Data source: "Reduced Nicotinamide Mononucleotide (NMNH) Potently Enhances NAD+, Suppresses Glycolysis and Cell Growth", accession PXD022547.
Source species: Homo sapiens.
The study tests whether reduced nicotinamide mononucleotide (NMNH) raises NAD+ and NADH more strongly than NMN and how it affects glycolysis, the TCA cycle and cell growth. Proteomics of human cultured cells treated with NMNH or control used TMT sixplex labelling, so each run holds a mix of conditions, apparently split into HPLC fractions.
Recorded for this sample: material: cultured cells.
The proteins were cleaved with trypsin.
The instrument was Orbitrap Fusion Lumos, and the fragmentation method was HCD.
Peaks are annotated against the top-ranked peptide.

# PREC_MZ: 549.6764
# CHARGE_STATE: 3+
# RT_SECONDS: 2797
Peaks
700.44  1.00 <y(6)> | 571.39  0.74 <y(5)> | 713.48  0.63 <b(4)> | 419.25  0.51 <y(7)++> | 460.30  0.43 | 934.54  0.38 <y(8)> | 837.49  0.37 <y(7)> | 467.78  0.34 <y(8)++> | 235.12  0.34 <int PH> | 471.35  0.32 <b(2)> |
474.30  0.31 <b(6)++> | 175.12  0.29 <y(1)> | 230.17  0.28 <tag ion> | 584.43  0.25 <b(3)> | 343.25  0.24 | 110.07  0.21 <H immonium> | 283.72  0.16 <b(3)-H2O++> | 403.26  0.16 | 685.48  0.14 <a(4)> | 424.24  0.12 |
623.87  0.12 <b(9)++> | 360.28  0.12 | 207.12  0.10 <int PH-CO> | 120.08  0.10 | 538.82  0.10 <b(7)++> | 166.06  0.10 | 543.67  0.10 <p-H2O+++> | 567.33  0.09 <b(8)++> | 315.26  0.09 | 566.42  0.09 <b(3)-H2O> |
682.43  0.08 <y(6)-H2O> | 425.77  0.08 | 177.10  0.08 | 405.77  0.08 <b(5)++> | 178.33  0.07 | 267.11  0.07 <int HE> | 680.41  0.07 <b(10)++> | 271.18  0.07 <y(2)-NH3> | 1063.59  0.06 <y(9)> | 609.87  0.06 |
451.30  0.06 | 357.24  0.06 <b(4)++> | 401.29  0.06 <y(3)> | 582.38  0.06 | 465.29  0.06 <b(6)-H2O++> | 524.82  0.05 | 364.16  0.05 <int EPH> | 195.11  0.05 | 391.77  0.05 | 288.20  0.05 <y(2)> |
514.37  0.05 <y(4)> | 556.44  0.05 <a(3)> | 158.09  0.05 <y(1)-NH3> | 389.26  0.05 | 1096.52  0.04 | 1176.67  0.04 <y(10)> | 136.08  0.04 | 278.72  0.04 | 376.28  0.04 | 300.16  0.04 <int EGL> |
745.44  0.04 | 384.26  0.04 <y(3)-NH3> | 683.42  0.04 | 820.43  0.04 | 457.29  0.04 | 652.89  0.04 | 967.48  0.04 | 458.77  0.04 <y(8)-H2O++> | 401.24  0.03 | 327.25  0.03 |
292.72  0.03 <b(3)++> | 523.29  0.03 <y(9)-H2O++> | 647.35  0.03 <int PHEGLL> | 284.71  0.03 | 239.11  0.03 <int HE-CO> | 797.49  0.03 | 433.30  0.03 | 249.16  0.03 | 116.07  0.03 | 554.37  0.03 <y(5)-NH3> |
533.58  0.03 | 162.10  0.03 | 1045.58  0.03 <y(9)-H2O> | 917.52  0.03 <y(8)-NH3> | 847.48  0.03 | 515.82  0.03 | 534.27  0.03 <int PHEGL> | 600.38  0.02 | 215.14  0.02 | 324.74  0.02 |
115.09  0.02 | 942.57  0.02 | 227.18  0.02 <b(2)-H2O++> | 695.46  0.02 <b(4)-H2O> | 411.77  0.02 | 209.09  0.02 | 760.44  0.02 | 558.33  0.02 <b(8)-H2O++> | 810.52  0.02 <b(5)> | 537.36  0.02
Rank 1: LK(tmt)LEPHEGLLLR
Conf.: high
Formula: C73[13C]4H132N19[15N]O19; Calculated mass: 1646.0082 Da; Precursor mass error: -0.5 ppm; Protein match: Amino acid transporter heavy chain SLC3A2 (SLC3A2, P08195); Location: 614-625; Species: Homo sapiens; Order not shown by the fragments: L1-K2